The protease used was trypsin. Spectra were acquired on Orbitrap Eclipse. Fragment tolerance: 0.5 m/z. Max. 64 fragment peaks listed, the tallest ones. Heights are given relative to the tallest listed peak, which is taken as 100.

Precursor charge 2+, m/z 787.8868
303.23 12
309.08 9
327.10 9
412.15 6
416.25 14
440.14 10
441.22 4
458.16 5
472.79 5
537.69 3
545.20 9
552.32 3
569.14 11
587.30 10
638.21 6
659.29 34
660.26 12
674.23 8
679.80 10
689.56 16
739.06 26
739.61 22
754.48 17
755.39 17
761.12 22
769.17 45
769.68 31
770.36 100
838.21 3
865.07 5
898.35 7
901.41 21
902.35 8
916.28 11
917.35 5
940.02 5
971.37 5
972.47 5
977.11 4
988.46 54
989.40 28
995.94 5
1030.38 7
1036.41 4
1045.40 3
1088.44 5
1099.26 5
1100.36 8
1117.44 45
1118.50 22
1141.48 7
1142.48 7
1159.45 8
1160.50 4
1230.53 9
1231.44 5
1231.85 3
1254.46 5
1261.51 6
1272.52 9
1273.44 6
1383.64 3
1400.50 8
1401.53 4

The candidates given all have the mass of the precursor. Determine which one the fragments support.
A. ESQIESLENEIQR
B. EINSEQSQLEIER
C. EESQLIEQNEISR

ESQIESLENEIQR, listed as A. In terms of matched b and y ions, the counts are 17 for A, 3 for B and 4 for C.

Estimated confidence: confident, 99%
Identified fragments:
770.36: b7-NH3+ or y6-H2O+
988.46: y8+
1117.44: y9+
659.29: y5+
989.40: y8+ isotope
1118.50: y9+ isotope
901.41: y7+
416.25: y3+
303.23: y2+
660.26: y5+ isotope
569.14: b5-H2O+
916.28: b8+
587.30: b5+
440.14: b4-H2O+
679.80: y11++
545.20: y4+
327.10: b3-H2O+
1272.52: b11+
1230.53: y10+
674.23: b6+
1400.50: b12+
902.35: y7+ isotope
1159.45: b10+
1141.48: b10-H2O+
1030.38: b9+
898.35: b8-H2O+
1273.44: b11+ isotope
1231.44: y10+ isotope
971.37: y8-NH3+
458.16: b4+
1254.46: b11-H2O+
917.35: b8+ isotope
1160.50: b10+ isotope
1401.53: b12+ isotope
1383.64: b12-NH3+